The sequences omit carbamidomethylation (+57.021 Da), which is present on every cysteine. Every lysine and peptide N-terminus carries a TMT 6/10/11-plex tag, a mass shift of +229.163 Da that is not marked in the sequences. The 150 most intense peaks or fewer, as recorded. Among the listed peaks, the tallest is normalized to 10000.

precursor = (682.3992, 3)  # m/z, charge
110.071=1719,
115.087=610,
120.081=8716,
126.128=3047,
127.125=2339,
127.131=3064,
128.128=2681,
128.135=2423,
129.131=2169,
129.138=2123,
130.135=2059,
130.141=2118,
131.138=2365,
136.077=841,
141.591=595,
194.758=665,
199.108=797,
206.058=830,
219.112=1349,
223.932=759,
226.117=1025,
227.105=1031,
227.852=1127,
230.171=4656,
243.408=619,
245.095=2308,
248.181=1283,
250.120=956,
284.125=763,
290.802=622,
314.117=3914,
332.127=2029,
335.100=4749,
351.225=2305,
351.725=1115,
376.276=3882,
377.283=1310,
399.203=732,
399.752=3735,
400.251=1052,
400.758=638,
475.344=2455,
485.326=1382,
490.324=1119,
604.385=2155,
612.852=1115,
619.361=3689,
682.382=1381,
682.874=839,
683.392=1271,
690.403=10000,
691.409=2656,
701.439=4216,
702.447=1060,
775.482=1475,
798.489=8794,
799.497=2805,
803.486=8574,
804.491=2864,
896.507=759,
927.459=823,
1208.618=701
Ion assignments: 376.276 y_1 +K, 475.344 y_2 +V, 604.385 y_3 +E, 701.439 y_4 +P, 351.225 y_4++, 798.489 y_5 +P, 399.752 y_5++, 490.324 b_2 +FL, 619.361 b_3 +E, 690.403 b_4 +A, 803.486 b_5 +I, 612.852 y_9-H2O++, 199.108 internal-PE-CO, 227.105 internal-PE, 245.095 internal-PM[Oxidation], 314.117 internal-PM[Oxidation]S-H2O, 332.127 internal-PM[Oxidation]S, 120.081 immonium F, 230.171 tag ion, 126.128 reporter ion, 127.125 reporter ion, 127.131 reporter ion, 128.128 reporter ion, 128.135 reporter ion, 129.131 reporter ion, 129.138 reporter ion, 130.135 reporter ion, 130.141 reporter ion, 131.138 reporter ion, 351.725 y_4++ iso1, 377.283 y_1 iso1, 400.251 y_5++ iso1, 691.409 b_4 iso1, 702.447 y_4 iso1, 799.497 y_5 iso1, 804.491 b_5 iso1
Candidates, best first:
1. FLEAIPM[Oxidation]SIPPEVK (0.80)
2. FLEAIP[Oxidation]MSIPPEVK (0.15)
The peaks do not settle the modification site.
From protein: Alpha-1-antitrypsin (SERPINA1, P01009)
Location: 376-389
Organism: Homo sapiens

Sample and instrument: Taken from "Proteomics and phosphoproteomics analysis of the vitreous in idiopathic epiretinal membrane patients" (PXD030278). The material is from Homo sapiens. Sample details: material: vitreous humor. Cleavage enzyme: trypsin. Measured on Orbitrap Exploris 480 (HCD).